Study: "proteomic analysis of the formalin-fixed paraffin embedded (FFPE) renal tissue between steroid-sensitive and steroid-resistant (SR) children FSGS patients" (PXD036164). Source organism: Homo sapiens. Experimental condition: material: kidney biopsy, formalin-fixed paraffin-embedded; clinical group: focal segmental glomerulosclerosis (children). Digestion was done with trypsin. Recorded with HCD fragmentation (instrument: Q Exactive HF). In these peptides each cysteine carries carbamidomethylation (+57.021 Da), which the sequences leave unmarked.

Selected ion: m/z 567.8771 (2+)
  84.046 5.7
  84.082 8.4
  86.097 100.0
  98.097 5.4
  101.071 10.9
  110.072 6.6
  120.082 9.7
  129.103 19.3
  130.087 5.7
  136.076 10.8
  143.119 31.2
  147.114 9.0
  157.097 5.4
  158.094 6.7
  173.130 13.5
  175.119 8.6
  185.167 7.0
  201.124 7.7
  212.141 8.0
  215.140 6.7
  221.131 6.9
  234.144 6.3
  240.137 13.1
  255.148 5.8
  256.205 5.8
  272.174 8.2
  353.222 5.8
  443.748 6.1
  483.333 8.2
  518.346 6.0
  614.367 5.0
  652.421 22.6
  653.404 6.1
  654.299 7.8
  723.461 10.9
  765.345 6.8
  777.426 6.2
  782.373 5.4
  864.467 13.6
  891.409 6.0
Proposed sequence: VGLK[Methyl]APGIIPR
Match probability: 0.85
Alternative assignments: none of these, probability 0.15
Modified residues: methylation on K4
Formula: C53H95N15O12
Error: +9.8 ppm
Intensity explained: 46%
Bonds covered: 6 of 10
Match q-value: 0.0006
Organism: Homo sapiens
Residues whose order the peaks leave open: L3-K4, P6-I9
Identified fragments:
- imm. L/I, 86.097
- a2, 129.103
- b2, 157.097
- y1-NH3, 158.094
- y1, 175.119
- y2-NH3, 255.148
- int(LK[Methyl]), 256.205
- y2, 272.174
- b5, 483.333
- y10^2+, 518.346
- y6, 652.421
- y7, 723.461